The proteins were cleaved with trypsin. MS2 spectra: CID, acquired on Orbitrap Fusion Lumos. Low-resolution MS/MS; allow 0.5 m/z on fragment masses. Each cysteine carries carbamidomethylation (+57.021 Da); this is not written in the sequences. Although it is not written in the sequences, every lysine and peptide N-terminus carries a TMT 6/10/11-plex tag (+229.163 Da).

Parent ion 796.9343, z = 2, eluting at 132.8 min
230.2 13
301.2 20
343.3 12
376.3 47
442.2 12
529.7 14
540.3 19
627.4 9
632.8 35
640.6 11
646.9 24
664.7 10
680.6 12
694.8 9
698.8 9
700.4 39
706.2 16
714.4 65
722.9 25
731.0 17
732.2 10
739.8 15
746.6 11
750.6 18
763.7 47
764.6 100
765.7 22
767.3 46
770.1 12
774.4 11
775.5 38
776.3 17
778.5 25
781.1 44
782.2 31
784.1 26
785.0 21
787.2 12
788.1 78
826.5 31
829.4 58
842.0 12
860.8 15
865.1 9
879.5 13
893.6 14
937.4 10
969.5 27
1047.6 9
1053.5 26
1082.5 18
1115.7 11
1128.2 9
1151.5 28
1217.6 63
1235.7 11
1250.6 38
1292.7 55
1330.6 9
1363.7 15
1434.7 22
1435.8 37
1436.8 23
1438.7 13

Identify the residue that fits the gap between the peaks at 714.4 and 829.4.
The gap is 115.0, which matches aspartate (D), residue mass 115.0.

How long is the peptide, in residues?
A total of 10 residues.

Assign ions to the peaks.
376.3 y(1)+ +K; 764.6 y(4)+ +SWD; 879.5 y(5)+ +D; 1151.5 y(8)+ +GSQ; 1250.6 y(9)+ +V; 343.3 b(1)+ +I; 442.2 b(2)+ +V; 714.4 b(5)+ +GSQ; 829.4 b(6)+ +D; 1217.6 b(9)+ +SWD; 788.1 parent-H2O++; 765.7 y(4)+ iso1

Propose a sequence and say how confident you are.
- IVGSQDSWDK: highly likely, 95%

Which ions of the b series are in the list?
b1, b2, b5, b6 and b9.

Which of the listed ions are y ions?
y1, y4, y5, y8 and y9.